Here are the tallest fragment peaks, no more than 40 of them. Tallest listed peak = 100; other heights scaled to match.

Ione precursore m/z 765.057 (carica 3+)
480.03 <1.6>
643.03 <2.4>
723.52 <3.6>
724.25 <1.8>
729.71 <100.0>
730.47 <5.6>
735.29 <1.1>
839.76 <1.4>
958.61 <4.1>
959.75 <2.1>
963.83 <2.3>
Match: LFTFH(ox)ADIC(cam)TLPDTEKQIK
Confidence: very low
Neutral mass: 2292.149 Da
Peak assignments: 723.52 -> y12++, 958.61 -> y8, 959.75 -> y8 isotope

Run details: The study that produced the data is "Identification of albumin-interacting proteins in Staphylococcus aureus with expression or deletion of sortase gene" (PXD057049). Species of origin: Staphylococcus aureus. Recorded for this sample: genotype: wild type; treatment: albumin bait; extract: albumin pull-down. Proteins were subjected to digestion with trypsin. Acquisition: CID on LTQ Orbitrap Elite. Low-resolution MS/MS; allow 0.5 m/z on fragment masses.